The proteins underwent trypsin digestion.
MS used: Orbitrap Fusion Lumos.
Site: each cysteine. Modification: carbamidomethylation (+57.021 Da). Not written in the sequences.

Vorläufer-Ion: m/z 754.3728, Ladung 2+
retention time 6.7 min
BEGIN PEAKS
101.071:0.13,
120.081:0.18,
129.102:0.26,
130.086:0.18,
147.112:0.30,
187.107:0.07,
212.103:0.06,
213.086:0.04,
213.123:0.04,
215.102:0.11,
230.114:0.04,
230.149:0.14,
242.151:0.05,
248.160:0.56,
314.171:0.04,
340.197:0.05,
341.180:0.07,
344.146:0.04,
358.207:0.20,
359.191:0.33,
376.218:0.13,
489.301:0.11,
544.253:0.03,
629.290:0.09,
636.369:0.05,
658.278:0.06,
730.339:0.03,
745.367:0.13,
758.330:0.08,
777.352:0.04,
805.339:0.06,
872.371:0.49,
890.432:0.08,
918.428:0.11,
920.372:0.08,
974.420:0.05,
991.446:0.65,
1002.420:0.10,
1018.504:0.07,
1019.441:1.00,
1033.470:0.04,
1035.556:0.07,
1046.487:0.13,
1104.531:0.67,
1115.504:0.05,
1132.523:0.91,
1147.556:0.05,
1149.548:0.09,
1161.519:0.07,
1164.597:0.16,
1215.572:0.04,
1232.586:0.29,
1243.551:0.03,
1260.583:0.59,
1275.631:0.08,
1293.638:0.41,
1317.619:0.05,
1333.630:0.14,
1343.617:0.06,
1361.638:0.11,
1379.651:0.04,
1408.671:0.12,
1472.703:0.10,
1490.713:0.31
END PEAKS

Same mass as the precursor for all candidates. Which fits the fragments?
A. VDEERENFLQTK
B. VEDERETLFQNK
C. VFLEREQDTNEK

A - VDEERENFLQTK. Matched b and y ions stand at 18 for A, 8 for B and 4 for C.

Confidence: confident
Peak assignments:
imm(Q)	101.071
imm(F)	120.081
y1-H2O+	129.102
y1-NH3+	130.086
y1+	147.112
a2+	187.107
int. QT-H2O	212.103
b2+	215.102
int. QT	230.114
y2-H2O+	230.149
int. LQ	242.151
y2+	248.160
b3+	344.146
y3-H2O+	358.207
y3-NH3+	359.191
y3+	376.218
y4+	489.301
b5+	629.290
y5+	636.369
a6+	730.339
precursor-H2O++	745.367
b6+	758.330
b7+	872.371
a8+	991.446
b8-NH3+	1002.420
b8+	1019.441
y8+	1035.556
a9+	1104.531
b9-NH3+	1115.504
b9+	1132.523
y9+	1164.597
a10+	1232.586
b10-NH3+	1243.551
b10+	1260.583
y10-H2O+	1275.631
y10+	1293.638
a11+	1333.630
b11-H2O+	1343.617
b11+	1361.638
y11+	1408.671